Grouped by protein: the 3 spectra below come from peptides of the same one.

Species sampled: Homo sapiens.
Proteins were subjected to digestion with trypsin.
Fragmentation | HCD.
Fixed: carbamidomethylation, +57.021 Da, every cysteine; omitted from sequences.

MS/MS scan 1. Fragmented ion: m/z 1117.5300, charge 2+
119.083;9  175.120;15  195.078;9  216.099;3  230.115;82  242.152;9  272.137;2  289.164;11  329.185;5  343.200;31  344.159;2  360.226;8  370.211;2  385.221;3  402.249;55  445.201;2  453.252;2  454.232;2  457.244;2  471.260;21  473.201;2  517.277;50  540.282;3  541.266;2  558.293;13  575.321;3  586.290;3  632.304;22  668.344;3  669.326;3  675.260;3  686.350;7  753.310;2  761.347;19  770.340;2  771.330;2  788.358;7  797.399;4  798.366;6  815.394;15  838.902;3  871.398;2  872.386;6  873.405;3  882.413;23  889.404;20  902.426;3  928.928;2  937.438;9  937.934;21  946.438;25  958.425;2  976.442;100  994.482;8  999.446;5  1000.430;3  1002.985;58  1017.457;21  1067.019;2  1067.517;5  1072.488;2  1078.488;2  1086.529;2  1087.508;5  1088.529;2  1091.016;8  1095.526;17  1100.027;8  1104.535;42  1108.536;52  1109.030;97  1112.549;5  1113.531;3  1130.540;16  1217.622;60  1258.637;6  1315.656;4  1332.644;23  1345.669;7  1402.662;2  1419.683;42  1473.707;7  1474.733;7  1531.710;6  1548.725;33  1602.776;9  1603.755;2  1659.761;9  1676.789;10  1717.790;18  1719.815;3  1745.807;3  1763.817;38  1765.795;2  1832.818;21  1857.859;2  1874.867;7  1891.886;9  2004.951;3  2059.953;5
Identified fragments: y_1+ +R 175.120, y_2+ +N 289.164, y_3+ +L 402.249, y_4+ +D 517.277, y_5+ +D 632.304, y_6+ +E 761.347, y_7+ +Q 889.404, y_8+ +S 976.442, y_9+ +K 1104.535, y_10+ +L 1217.622, y_11+ +D 1332.644, y_12+ +S 1419.683, y_13+ +E 1548.725, y_14+ +Q 1676.789, y_14++ 838.902, y_15+ +S 1763.817, y_15++ 882.413, y_16+ +Q 1891.886, y_16++ 946.438, y_17+ +I 2004.951, y_17++ 1002.985, y_18++ +Q 1067.019, b_2+ +TQ 230.115, b_3+ +I 343.200, b_4+ +Q 471.260, b_5+ +S 558.293, b_6+ +Q 686.350, b_7+ +E 815.394, b_8+ +S 902.426, b_9+ +D 1017.457, b_10+ +L 1130.540, b_11+ +K 1258.637, b_12+ +S 1345.669, b_14+ +QE 1602.776, b_15+ +D 1717.790, b_16+ +D 1832.818, b_18+ +LN 2059.953, y_2-NH3+ 272.137, y_3-NH3+ 385.221, y_7-H2O+ 871.398, y_7-NH3+ 872.386, y_8-H2O+ 958.425, y_9-H2O+ 1086.529, y_9-NH3+ 1087.508, y_12-NH3+ 1402.662, y_13-NH3+ 1531.710, y_14-NH3+ 1659.761, y_15-H2O+ 1745.807, y_15-H2O++ 873.405, y_16-NH3+ 1874.867, y_16-H2O++ 937.438, y_16-NH3++ 937.934, b_4-H2O+ 453.252, b_4-NH3+ 454.232, b_5-H2O+ 540.282, b_5-NH3+ 541.266, b_6-H2O+ 668.344, b_6-NH3+ 669.326, b_7-NH3+ 798.366, b_9-H2O+ 999.446, b_9-NH3+ 1000.430, prec-H2O++ 1108.536, prec-NH3++ 1109.030, int. QS 216.099, int. QI 242.152, int. IQS 329.185, int. QSQ 344.159, int. QIQ 370.211, int. QIQS 457.244, int. QSQE 473.201, y_18++ M+1 1067.517
Plausible peptides:
1. TQIQSQESDLKSQEDDLNR [confident]

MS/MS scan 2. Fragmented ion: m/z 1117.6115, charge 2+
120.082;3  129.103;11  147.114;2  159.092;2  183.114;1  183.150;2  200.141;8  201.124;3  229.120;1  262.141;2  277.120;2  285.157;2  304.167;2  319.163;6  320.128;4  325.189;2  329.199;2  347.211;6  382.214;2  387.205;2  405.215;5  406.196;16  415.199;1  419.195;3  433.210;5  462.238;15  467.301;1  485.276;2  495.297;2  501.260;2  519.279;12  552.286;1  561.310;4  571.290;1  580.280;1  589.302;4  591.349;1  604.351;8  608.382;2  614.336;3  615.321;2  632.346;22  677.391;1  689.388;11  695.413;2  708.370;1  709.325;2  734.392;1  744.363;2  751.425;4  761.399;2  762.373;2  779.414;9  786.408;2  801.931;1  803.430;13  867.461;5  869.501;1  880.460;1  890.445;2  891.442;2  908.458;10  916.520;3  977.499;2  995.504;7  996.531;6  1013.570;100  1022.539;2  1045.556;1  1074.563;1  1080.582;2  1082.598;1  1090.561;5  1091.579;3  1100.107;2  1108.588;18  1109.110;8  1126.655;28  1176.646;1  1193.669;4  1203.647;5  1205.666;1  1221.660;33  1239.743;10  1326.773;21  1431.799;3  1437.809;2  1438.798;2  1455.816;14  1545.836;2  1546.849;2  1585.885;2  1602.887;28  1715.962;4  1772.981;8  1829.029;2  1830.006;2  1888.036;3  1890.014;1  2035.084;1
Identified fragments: y_1+ +K 147.114, y_2+ +D 262.141, y_3+ +G 319.163, y_4+ +S 406.196, y_5+ +L 519.279, y_7+ +GL 689.388, y_8+ +N 803.430, y_9+ +I 916.520, y_10+ +P 1013.570, y_11+ +L 1126.655, y_12+ +L 1239.743, y_13+ +S 1326.773, y_14+ +E 1455.816, y_15+ +F 1602.887, y_17+ +GI 1772.981, y_18+ +D 1888.036, y_19+ +F 2035.084, b_2+ +AK 200.141, b_3+ +F 347.211, b_4+ +D 462.238, b_6+ +GI 632.346, b_7+ +F 779.414, b_8+ +E 908.458, b_11+ +SLL 1221.660, b_13+ +PI 1431.799, b_14+ +N 1545.836, b_15++ +G 801.931, b_16+ +L 1715.962, b_17+ +L 1829.029, y_1-H2O+ 129.103, y_8-NH3+ 786.408, y_14-H2O+ 1437.809, y_14-NH3+ 1438.798, b_2-NH3+ 183.114, b_3-H2O+ 329.199, b_6-H2O+ 614.336, b_6-NH3+ 615.321, b_7-H2O+ 761.399, b_8-H2O+ 890.445, b_10-H2O+ 1090.561, b_11-H2O+ 1203.647, a_6+ 604.351, a_7+ 751.425, a_8+ 880.460, a_11+ 1193.669, prec-NH3++ 1109.110, int. SL 201.124, int. FE 277.120, int. ING 285.157, int. FDG 320.128, int. PIN 325.189, int. PING 382.214, int. FDGI 433.210, int. PINGL 495.297, int. PINGLL 608.382, F immonium 120.082, b_14+ M+1 1546.849
Plausible peptides:
1. AKFDGIFESLLPINGLLSGDK [confident]

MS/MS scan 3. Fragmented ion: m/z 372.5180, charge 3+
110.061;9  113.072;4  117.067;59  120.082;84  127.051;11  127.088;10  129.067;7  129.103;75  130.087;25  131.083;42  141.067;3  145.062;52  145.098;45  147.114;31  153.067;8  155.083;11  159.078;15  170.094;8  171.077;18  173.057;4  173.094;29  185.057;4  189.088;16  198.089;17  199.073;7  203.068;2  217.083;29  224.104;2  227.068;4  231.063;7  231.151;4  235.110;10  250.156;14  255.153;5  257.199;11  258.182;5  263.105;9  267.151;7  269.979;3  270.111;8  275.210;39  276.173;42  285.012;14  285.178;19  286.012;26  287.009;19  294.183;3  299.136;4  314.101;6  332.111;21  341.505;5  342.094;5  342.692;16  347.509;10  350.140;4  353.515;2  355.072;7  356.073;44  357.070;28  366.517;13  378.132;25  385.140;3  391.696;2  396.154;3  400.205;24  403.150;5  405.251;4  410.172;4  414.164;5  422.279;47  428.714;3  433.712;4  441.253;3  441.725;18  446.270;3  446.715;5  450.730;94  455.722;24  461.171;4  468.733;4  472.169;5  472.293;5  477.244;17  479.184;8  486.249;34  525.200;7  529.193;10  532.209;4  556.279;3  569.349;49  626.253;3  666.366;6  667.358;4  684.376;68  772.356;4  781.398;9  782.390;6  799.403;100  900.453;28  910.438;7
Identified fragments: y_1+ +K 147.114, y_2+ +K 275.210, y_3+ +F 422.279, y_4+ +F 569.349, y_4++ 285.178, y_5+ +D 684.376, y_5++ 342.692, y_6+ +D 799.403, y_6++ 400.205, y_7+ +T 900.453, y_7++ 450.730, y_8++ +A 486.249, y_9+++ +S 353.515, b_2+ +GS 145.062, y_1-H2O+ 129.103, y_1-NH3+ 130.087, y_2-H2O+ 257.199, y_2-NH3+ 258.182, y_3-NH3+ 405.251, y_5-H2O+ 666.366, y_6-H2O+ 781.398, y_6-NH3++ 391.696, y_7-H2O++ 441.725, y_8-H2O++ 477.244, b_2-H2O+ 127.051, b_3-H2O+ 198.089, b_4-H2O+ 299.136, b_5-H2O+ 414.164, b_6-H2O+ 529.193, a_2+ 117.067, prec-H2O+++ 366.517, int. SA-CO 131.083, int. SA-H2O 141.067, int. AT-CO 145.098, int. AT-H2O 155.083, int. SA 159.078, int. AT 173.094, int. TD-CO 189.088, int. TD-H2O 199.073, int. DD-CO 203.068, int. TD 217.083, int. DD 231.063, int. DF-CO 235.110, int. DF 263.105, int. FK 276.173, int. TDD-H2O 314.101, int. TDD 332.111, int. DDF 378.132, int. ATDD 403.150, int. DFF 410.172, int. TDDF 479.184, int. DDFF 525.200, F immonium 120.082
Plausible peptides:
1. GSATDDFFKK [confident]

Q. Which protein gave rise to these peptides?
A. Epidermal growth factor receptor substrate 15-like 1 (EPS15L1, Q9UBC2).

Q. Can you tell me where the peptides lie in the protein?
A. AKFDGIFESLLPINGLLSGDK (129-149), TQIQSQESDLKSQEDDLNR (482-500), GSATDDFFKK (671-680).

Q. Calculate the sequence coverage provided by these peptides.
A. The protein has 864 residues and they cover 50 of them (6%).